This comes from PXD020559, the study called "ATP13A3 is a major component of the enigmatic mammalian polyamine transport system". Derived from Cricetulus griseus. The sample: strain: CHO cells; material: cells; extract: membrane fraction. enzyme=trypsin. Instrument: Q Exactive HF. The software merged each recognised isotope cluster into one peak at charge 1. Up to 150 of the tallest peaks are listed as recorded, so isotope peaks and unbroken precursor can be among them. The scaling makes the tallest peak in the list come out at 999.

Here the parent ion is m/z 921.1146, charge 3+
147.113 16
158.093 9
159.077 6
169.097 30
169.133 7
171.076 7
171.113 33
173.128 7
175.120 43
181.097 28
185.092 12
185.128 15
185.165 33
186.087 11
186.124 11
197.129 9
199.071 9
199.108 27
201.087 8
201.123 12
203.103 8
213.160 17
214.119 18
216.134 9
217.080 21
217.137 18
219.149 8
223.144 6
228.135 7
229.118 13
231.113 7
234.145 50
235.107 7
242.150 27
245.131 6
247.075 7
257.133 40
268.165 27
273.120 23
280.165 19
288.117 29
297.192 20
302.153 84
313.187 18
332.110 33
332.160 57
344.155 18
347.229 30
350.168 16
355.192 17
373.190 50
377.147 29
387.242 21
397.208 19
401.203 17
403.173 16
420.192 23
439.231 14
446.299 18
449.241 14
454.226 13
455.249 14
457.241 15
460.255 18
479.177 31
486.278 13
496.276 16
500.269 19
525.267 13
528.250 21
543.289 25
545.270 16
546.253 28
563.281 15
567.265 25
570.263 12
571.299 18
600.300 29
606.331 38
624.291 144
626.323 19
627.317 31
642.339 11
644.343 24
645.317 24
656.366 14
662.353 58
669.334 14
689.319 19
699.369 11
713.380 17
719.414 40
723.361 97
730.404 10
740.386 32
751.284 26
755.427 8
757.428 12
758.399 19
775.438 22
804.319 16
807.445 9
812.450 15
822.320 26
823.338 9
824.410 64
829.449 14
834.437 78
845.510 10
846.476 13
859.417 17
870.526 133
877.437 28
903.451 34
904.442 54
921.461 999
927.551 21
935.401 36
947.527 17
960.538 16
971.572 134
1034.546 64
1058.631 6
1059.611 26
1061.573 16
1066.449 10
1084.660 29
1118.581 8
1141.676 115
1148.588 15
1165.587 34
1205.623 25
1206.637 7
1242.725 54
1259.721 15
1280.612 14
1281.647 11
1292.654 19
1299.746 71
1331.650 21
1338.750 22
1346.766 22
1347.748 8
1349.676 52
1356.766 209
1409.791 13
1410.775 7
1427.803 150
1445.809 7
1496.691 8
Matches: {"TTFVNVIASGQFSEDMIPTVGFNMR": 0.90}
Elemental formula: C122H189N31O38S2
Precursor mass error: -1.1 ppm
Bonds covered: 17 of 24
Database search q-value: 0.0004
Protein match: ADP-ribosylation factor-like protein 8B (Arl8b, A0A061HWS9)
Taxon: Cricetulus griseus
Observed mass: 2760.322 Da
Order not shown by the fragments: S9-Q11, S13-E14, I17-P18, F22-M24
Assigned peaks:
y5 624.29
y6 723.36
y9 1034.55
y7 824.41
b6 662.35
b3-H2O 332.16
y8-NH3 904.44
y1 175.12
y8-H2O 903.45
y10 1165.59
internal SED 332.11
internal FSED 479.18
b5-NH3 546.25
y4 567.27
b6-NH3 645.32
b6-H2O 644.34
internal SGQ 273.12
b7 775.44
b7-NH3 758.40
internal VNV 313.19
internal ASGQ 344.16
internal FVNV 460.26
b5-H2O 545.27
y3-NH3 403.17
b3 350.17
b5 563.28
b8-NH3 829.45
y11 1280.61
b4 449.24
b8 846.48
b7-H2O 757.43
b2-H2O 185.09
y1-NH3 158.09
b11 1118.58
y13 1496.69
b2 203.10